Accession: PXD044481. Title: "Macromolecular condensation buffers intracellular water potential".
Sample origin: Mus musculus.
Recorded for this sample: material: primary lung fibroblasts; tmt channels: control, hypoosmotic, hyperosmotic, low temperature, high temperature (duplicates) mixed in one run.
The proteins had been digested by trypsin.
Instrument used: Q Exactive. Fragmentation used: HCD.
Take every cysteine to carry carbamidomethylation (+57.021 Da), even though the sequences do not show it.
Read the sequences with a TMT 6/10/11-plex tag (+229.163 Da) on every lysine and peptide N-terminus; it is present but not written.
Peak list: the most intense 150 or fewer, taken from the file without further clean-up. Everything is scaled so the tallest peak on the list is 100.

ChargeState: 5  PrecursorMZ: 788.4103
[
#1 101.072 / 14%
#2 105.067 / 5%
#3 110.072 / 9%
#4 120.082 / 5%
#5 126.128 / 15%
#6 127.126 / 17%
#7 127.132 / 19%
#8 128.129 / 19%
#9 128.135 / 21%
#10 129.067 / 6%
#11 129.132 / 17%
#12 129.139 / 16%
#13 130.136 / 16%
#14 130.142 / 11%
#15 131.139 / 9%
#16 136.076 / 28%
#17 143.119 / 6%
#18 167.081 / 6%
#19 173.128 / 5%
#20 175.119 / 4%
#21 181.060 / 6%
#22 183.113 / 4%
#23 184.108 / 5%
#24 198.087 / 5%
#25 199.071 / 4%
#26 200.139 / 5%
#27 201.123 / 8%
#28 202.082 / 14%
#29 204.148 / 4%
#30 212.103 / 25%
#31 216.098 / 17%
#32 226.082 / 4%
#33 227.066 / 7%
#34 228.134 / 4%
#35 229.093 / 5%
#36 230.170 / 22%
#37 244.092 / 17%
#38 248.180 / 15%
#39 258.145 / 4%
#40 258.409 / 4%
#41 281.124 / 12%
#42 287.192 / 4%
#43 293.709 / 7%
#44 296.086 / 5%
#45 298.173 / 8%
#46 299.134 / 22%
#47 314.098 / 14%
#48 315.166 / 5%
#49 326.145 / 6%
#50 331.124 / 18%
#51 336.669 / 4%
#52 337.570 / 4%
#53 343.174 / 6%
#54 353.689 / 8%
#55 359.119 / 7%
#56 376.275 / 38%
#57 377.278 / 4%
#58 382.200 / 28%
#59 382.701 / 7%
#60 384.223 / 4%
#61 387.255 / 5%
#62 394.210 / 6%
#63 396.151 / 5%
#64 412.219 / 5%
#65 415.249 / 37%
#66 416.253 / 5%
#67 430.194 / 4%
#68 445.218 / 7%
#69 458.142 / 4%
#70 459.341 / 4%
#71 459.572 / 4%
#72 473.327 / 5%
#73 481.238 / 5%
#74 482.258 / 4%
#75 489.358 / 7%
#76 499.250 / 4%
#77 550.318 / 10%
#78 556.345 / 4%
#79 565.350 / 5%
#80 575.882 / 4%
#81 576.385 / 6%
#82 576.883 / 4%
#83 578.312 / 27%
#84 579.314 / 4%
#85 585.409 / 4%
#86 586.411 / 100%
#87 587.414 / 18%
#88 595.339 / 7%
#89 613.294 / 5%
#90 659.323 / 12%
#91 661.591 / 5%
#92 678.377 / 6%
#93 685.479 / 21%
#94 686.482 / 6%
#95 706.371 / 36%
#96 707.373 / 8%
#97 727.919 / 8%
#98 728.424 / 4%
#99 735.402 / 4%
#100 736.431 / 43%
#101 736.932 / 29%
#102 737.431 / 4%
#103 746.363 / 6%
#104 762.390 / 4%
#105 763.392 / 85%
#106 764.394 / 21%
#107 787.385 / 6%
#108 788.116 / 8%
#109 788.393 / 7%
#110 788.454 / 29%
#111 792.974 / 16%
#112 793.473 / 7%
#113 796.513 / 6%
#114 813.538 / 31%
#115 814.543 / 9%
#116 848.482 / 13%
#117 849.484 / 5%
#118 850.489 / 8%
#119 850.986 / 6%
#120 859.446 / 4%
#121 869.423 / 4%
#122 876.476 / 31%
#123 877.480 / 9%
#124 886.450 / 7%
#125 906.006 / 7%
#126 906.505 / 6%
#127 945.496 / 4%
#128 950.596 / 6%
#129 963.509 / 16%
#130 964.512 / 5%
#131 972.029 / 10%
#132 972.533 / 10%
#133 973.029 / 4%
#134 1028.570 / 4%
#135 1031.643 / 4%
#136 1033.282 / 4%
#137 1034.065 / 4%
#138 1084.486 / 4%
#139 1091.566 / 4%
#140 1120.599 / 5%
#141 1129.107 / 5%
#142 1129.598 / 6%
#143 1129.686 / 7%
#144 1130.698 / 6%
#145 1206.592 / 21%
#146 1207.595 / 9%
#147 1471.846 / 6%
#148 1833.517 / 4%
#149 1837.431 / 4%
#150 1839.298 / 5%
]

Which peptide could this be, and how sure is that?
GQYQGLSQDPNSLSNLDQDLPNNM[+15.9949]IHQVPIK
Confidence: 0.99

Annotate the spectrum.
376.275 → y1
489.358 → y2
586.411 → y3
293.709 → y3(2+)
685.479 → y4
813.538 → y5
950.596 → y6
550.318 → y12(3+)
287.192 → b1
415.249 → b2
578.312 → b3
706.371 → b4
763.392 → b5
876.476 → b6
963.509 → b7
1091.566 → b8
1206.592 → b9
796.513 → y5-17
1471.846 → y11-64
746.363 → b5-17
859.446 → b6-17
945.496 → b7-18
387.255 → a2
678.377 → a4
735.402 → a5
848.482 → a6
173.128 → internal-LS-28
183.113 → internal-LS-18
184.108 → internal-PN-28
198.087 → internal-SQ-18
200.139 → internal-NL-28
201.123 → internal-LS
202.082 → internal-NS
212.103 → internal-PN
216.098 → internal-SQ
228.134 → internal-NL
229.093 → internal-NN
244.092 → internal-QD
258.145 → internal-GLS
281.124 → internal-PNS-18
299.134 → internal-PNS
315.166 → internal-NSL
326.145 → internal-PNN
331.124 → internal-SQD
359.119 → internal-DQD
412.219 → internal-PNSL
430.194 → internal-SNLD
499.250 → internal-PNSLS
613.294 → internal-PNSLSN
101.072 → Imm-Q
110.072 → Imm-H
136.076 → Imm-Y
230.170 → tag ion
126.128 → tag reporter
127.126 → tag reporter
127.132 → tag reporter
128.129 → tag reporter
128.135 → tag reporter
129.132 → tag reporter
129.139 → tag reporter
130.136 → tag reporter
130.142 → tag reporter
131.139 → tag reporter
377.278 → y1+i
416.253 → b2+i
579.314 → b3+i
587.414 → y3+i
686.482 → y4+i
707.373 → b4+i
764.394 → b5+i
814.543 → y5+i
849.484 → a6+i
877.480 → b6+i
964.512 → b7+i
1207.595 → b9+i

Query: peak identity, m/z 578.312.
The peak at m/z 578.312 is assigned to b3, which represents the first 3 residues (GQY), charge 1+.

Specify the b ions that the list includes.
b1, b2, b3, b4, b5, b6, b7, b8 and b9.

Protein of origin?
UDP-glucose:glycoprotein glucosyltransferase 1 (Uggt1, Q6P5E4), residues 1436 to 1466.